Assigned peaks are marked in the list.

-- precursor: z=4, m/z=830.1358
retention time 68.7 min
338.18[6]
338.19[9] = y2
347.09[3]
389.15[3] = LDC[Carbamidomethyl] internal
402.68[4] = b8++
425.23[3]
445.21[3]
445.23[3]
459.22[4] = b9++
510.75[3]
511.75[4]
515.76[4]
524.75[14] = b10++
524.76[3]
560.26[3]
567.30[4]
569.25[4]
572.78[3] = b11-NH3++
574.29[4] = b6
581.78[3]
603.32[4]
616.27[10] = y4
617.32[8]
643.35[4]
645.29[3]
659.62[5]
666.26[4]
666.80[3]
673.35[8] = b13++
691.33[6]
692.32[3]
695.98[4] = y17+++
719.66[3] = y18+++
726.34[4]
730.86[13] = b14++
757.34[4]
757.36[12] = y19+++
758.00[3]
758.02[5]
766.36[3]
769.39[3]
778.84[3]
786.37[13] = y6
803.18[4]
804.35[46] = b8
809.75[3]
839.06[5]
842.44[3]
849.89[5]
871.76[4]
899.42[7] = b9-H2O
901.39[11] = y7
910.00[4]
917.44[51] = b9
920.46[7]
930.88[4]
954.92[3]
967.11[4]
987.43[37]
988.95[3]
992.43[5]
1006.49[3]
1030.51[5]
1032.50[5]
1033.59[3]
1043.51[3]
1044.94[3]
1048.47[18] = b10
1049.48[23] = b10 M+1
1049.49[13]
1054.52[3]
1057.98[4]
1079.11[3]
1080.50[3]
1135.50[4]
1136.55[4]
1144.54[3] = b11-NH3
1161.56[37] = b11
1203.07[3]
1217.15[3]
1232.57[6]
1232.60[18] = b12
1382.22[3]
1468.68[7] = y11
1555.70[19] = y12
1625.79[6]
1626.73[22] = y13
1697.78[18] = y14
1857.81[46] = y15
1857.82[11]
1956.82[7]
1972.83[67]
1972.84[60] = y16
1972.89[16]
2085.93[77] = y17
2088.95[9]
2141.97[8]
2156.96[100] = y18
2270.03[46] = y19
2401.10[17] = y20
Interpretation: AGYKPGDDIMIALDC[Carbamidomethyl]AASEFYKDGIYDYR (confidence 99%)
Formula: C148H217N35O48S2; Intensity explained: 65%; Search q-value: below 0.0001; Protein: Enolase (eno, A0A3M7TCH9); Location: 228-256

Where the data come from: Origin (species): Chryseobacterium nematophagum. Sample details: material: culture supernatant (secreted proteins); time: overnight culture; extract: TCA precipitation. Cleaved with trypsin. Instrument: timsTOF HT.